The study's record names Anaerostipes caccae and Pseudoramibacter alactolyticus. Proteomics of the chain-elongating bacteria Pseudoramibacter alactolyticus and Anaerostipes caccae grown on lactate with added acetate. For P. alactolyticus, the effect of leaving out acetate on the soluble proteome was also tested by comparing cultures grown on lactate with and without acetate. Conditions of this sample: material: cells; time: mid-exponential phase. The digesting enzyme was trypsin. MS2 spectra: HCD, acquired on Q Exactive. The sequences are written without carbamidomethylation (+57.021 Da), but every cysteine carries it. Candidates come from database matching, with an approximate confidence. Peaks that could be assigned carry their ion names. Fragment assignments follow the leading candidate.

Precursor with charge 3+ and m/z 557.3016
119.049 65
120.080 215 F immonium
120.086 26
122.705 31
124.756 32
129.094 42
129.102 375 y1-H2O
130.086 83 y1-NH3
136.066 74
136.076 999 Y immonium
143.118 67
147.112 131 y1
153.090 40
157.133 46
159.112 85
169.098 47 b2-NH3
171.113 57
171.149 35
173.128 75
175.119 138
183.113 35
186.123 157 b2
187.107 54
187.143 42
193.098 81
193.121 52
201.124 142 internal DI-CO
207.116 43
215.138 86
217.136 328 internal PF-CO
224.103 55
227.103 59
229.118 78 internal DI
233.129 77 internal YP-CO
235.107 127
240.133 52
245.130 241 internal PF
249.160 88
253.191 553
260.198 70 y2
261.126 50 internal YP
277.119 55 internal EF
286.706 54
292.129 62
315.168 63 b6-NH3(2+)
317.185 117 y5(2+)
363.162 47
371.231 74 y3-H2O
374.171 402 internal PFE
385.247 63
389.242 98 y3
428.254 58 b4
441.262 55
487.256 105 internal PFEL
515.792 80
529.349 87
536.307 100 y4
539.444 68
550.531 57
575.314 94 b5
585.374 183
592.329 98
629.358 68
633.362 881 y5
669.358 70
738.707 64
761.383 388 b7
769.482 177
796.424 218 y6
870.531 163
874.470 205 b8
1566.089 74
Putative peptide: GKIEFADIYPFELK, probability 99%
Modifications: none | Chemical formula: C81H120N16O22 | Calculated monoisotopic mass: 1668.8763 Da | Matched intensity: 62% | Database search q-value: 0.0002 | Source protein: Uncharacterized protein (ANACAC_02884, B0MHC2) | Taxon: Anaerostipes caccae | Residues whose order the peaks leave open: G1-K2, I3-E4, A6-D7